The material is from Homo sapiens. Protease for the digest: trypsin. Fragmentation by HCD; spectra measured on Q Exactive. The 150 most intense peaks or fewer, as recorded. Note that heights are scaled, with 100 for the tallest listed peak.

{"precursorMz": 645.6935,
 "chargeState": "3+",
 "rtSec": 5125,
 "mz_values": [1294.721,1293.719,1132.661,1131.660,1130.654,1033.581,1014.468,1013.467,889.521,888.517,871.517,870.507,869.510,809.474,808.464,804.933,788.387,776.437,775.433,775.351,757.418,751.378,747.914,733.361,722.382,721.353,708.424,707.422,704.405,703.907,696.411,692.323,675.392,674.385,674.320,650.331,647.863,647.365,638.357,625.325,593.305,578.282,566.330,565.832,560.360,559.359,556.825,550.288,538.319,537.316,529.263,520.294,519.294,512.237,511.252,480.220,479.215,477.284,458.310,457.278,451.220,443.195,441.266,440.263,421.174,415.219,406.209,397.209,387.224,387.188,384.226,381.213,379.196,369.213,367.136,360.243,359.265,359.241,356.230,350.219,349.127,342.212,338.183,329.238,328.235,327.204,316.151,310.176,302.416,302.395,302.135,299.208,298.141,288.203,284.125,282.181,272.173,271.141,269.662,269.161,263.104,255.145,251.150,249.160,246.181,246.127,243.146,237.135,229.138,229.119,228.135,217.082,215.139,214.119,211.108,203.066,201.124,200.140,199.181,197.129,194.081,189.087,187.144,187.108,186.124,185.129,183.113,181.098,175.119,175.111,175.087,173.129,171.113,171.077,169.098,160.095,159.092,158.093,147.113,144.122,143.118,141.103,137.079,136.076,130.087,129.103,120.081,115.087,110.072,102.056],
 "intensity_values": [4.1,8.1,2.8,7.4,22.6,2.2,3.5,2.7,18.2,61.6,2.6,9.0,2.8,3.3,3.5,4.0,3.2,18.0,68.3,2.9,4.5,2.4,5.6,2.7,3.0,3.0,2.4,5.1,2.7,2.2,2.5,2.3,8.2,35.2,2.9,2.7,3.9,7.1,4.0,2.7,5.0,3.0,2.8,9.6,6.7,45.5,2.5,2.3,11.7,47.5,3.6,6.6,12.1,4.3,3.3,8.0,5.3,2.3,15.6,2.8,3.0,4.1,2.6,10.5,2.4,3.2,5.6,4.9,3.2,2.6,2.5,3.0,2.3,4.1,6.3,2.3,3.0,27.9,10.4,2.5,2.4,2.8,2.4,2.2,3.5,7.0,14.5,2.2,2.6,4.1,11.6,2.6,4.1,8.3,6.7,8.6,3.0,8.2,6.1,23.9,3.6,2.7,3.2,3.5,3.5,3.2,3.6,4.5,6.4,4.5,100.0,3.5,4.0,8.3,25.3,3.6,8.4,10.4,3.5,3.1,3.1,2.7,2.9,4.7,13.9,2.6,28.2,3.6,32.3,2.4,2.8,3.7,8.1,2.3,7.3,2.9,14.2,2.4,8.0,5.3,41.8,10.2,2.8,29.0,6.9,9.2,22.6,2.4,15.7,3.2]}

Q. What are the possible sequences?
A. LNVSDLYK[+114.0429]LTDTVAIR [99%]

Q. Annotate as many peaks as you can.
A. imm. Y = 136.076 | imm. Y isotope = 137.079 | internal VA-CO = 143.118 | internal VA-CO isotope = 144.122 | y1-NH3 = 158.093 | internal VS-H2O = 169.098 | internal VA = 171.113 | internal TV-CO = 173.129 | y1 = 175.119 | internal TV-H2O = 183.113 | internal AI = 185.129 | internal NV-CO = 186.124 | internal VS = 187.108 | internal LT-CO = 187.144 | internal TD-CO = 189.087 | internal LT-H2O = 197.129 | a2 = 200.140 | internal TV = 201.124 | internal SD = 203.066 | b2-NH3 = 211.108 | internal NV = 214.119 | internal LT = 215.139 | internal TD = 217.082 | b2 = 228.135 | internal DL = 229.119 | b2 isotope = 229.138 | internal VSD-H2O = 284.125 | y2 = 288.203 | internal SDL-H2O = 298.141 | a3 = 299.208 | internal VSD = 302.135 | b3-NH3 = 310.176 | internal SDL = 316.151 | b3 = 327.204 | internal K[+114.0429]L-CO = 328.235 | y3-NH3 = 342.212 | internal K[+114.0429]L = 356.230 | y3 = 359.241 | y3 isotope = 360.243 | internal DTVA = 387.188 | b4-NH3 = 397.209 | internal YK[+114.0429] = 406.209 | internal VSDL = 415.219 | internal K[+114.0429]LT = 457.278 | y4 = 458.310 | internal SDLY = 479.215 | b5-H2O = 511.252 | b5-NH3 = 512.237 | internal LYK[+114.0429] = 519.294 | internal LYK[+114.0429] isotope = 520.294 | b5 = 529.263 | y9-H2O++ = 556.825 | y5 = 559.359 | y5 isotope = 560.360 | y9++ = 565.832 | y9++ isotope = 566.330 | b6-NH3 = 625.325 | y10-H2O++ = 638.357 | y10++ = 647.365 | y10++ isotope = 647.863 | y6 = 674.385 | y6 isotope = 675.392 | y11++ = 703.907 | y11++ isotope = 704.405 | y7-H2O = 757.418 | y7 = 775.433 | y7 isotope = 776.437 | b7-NH3 = 788.387 | y13++ = 804.933 | y8-H2O = 870.507 | y8-H2O isotope = 871.517 | y8 = 888.517 | y8 isotope = 889.521 | y9 = 1130.654 | y9 isotope = 1131.660 | y9 2nd isotope = 1132.661 | y10 = 1293.719 | y10 isotope = 1294.721

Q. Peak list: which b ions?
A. b2, b3 and b5.

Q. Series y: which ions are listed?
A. y1, y2, y3, y4, y5, y6, y7, y8, y9, y10, y11 and y13.